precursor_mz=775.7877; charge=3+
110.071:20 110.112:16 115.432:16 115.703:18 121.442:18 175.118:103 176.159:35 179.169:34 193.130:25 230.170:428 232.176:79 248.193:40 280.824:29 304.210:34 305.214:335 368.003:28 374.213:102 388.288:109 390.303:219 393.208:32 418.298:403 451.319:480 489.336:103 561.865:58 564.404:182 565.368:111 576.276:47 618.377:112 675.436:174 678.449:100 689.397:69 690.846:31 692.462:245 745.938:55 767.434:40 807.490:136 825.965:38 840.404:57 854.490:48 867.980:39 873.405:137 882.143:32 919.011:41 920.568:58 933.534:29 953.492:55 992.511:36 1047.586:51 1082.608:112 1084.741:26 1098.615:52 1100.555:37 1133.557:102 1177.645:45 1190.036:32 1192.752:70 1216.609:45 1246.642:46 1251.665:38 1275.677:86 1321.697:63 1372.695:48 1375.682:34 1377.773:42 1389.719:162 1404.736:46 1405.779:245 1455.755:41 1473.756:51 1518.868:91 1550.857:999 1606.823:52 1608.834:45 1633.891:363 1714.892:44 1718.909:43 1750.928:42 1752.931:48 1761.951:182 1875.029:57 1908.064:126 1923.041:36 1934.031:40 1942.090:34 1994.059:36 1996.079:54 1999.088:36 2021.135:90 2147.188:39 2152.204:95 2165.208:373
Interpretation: [+304.2071]-IAEK[+304.2071]D[-18.0106]EEIDQLK[+304.2071] (long shot, 30%); alternatively [+304.2071]-IAEK[+304.2071]DE[-18.0106]EIDQLK[+304.2071] (long shot, 30%); alternatively [+304.2071]-IAEK[+304.2071]DEE[-18.0106]IDQLK[+304.2071] (long shot, 30%)
Peak annotations (best match): y1 = 451.319, b1 = 418.298, b9 = 1633.891, whole tag = 305.214, y3 = 692.462, b7 = 1405.779, a1 = 390.303, y2 = 564.404, b10 = 1761.951, y3-NH3 = 675.436, y4 = 807.490, y11 = 1908.064, b3 = 618.377, b2 = 489.336, b8 = 1518.868, y8 = 1275.677, y5 = 920.568, b11 = 1875.029, y9²⁺ = 854.490, y10²⁺ = 919.011

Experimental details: The origin of the sample is Mus musculus. Sample conditions: strain: C57BL/6J; genotype: wild type; mixed in run: ages 6, 15, 24 and 30 months. Digested with trypsin. Acquired on Orbitrap Fusion Lumos.